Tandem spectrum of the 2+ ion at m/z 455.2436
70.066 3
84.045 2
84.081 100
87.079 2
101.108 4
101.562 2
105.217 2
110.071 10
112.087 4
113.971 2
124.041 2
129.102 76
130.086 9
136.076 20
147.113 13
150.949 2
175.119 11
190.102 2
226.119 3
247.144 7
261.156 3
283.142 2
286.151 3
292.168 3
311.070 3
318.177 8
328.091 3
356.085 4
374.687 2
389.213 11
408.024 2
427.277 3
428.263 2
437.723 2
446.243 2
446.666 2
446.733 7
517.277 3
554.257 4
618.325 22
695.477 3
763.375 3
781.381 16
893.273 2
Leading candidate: KYTQAGNK
Assignment confidence: firm
Calculated monoisotopic mass: 908.4716 Da | Precursor mass error: +1.2 ppm | Bond coverage: 7 of 7 | Source protein: Intraflagellar transport protein 140 homolog (IFT140, Q96RY7) | Protein positions: 1211-1218
Peak annotations:
m/z 84.081: K-NH3 immonium
m/z 129.102: y(1)-H2O
m/z 618.325: y(6)
m/z 136.076: Y immonium
m/z 781.381: y(7)
m/z 147.113: y(1)
m/z 389.213: y(4)
m/z 130.086: y(1)-NH3
m/z 318.177: y(3)
m/z 446.733: prec-NH3 2+
m/z 101.108: a(1)
m/z 261.156: y(2)
m/z 517.277: y(5)
m/z 292.168: b(2)
m/z 763.375: b(7)
m/z 84.045: Q-NH3 immonium
m/z 446.243: prec-H2O 2+

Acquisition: The origin of the sample is Homo sapiens. Recorded for this sample: material: high-grade serous ovarian tumour tissue; clinical group: high-grade serous ovarian cancer. Protein cleavage by trypsin. MS/MS fragmentation: HCD.